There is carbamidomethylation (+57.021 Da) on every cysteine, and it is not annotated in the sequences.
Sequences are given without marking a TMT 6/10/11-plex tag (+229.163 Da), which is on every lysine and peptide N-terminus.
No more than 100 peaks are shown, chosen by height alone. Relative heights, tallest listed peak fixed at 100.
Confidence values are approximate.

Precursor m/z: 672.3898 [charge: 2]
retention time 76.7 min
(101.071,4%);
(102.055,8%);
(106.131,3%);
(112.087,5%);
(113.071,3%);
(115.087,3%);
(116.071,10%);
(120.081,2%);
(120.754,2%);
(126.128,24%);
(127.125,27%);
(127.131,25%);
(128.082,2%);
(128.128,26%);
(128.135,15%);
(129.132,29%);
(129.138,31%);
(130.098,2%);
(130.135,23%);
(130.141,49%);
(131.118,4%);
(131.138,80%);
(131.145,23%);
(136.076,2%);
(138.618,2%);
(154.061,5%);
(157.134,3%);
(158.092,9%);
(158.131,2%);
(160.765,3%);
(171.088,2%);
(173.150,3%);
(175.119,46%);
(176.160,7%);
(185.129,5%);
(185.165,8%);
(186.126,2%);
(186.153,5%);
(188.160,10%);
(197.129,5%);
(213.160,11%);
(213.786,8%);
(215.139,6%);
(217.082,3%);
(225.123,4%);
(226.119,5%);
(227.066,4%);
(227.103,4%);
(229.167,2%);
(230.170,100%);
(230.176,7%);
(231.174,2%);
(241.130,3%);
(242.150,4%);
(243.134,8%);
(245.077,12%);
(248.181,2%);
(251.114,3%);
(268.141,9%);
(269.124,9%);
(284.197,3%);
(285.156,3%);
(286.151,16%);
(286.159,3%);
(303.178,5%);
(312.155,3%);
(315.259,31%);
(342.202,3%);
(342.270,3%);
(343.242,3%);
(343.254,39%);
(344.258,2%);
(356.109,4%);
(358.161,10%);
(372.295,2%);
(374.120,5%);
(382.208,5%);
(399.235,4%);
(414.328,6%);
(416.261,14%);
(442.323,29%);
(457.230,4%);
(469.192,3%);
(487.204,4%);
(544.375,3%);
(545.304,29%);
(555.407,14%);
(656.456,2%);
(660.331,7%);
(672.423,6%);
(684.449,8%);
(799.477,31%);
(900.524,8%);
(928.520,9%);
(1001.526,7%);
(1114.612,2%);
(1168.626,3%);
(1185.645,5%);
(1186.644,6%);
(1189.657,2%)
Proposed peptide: IVLEDELQR
How sure: firm
Modified residues: only the fixed ones
Precursor error: -0.6 ppm
Protein: DNA polymerase delta subunit 2 (PolD2, Q9W088)
Position in protein: 112-120
Labelled peaks: 230.170 = cleaved tag | 131.138 = reporter | 130.141 = reporter | 175.119 = y_1 | 343.254 = b_1 | 799.477 = b_5 | 315.259 = a_1 | 129.138 = reporter | 442.323 = b_2 | 129.132 = reporter | 545.304 = y_4 | 127.125 = reporter | 128.128 = reporter | 127.131 = reporter | 126.128 = reporter | 131.145 = reporter | 130.135 = reporter | 286.151 = y_2-NH3 | 128.135 = reporter | 555.407 = b_3 | 416.261 = y_3 | 245.077 = int(ED) | 213.160 = int(VL) | 358.161 = int(LED) | 928.520 = b_6 | 158.092 = y_1-NH3 | 684.449 = b_4 | 102.055 = imm. E | 185.165 = int(VL-CO) | 243.134 = int(LE) | 900.524 = a_6 | 1001.526 = y_8 | 660.331 = y_5 | 414.328 = a_2 | 215.139 = int(LE-CO) | 112.087 = imm. R-NH3 | 303.178 = y_2 | 374.120 = int(EDE) | 487.204 = int(LEDE) | 101.071 = imm. Q | 242.150 = int(LQ) | 225.123 = int(LE-H2O) | 457.230 = int(VLED) | 356.109 = int(EDE-H2O) | 399.235 = y_3-NH3 | 227.066 = int(ED-H2O) | 342.202 = int(VLE) | 217.082 = int(ED-CO) | 656.456 = a_4 | 344.258 = b_1 isotope | 231.174 = cleaved tag isotope

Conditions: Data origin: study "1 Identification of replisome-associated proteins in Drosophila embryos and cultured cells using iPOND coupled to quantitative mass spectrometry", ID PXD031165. organism=Drosophila melanogaster. Conditions of this sample: material: whole embryos; time: 3-5 h after egg laying (post-MZT); extract: iPOND streptavidin pull-down of EdU-labelled nascent chromatin; multiplexed conditions: EdU pulse and thymidine chase replicates. The peptides result from digestion with trypsin. Fragmentation mode: HCD.